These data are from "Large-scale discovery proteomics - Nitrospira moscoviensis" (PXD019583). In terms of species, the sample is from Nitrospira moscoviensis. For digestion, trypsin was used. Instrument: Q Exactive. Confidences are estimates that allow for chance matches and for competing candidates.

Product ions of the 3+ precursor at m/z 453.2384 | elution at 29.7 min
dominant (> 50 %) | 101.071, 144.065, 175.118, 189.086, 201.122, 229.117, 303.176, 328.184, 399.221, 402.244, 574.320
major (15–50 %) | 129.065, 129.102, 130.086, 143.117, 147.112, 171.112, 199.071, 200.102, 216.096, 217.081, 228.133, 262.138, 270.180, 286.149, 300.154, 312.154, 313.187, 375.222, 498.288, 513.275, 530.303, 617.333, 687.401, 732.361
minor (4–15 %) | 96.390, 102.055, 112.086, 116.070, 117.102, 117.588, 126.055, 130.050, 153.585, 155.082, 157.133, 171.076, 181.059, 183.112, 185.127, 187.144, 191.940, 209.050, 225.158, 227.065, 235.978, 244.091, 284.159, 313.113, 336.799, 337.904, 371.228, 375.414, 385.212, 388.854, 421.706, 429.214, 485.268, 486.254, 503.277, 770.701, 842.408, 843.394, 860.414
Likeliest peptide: VEVAVQDSQVQR, probability 99%
Modifications: none; Calculated mass: 1356.6997 Da; Precursor error: -4.7 ppm; Measured neutral mass: 1356.693 Da; Residues the ladder does not order: V1-E2
Matched peaks:
* 229.117 = b2
* 101.071 = immonium Q
* 399.221 = b4
* 175.118 = y1
* 402.244 = y3
* 201.122 = a2
* 328.184 = b3
* 303.176 = y2
* 732.361 = y6
* 617.333 = y5
* 171.112 = VA internal
* 143.117 = VA-CO internal
* 530.303 = y4
* 498.288 = b5
* 228.133 = VQ internal
* 270.180 = VAV internal
* 300.154 = EVA internal
* 513.275 = y4-NH3
* 286.149 = y2-NH3
* 216.096 = SQ internal
* 371.228 = a4
* 244.091 = QD internal
* 843.394 = y7-NH3
* 102.055 = immonium E
* 421.706 = y7-H2O^2
* 860.414 = y7
* 842.408 = y7-H2O
* 112.086 = immonium R-NH3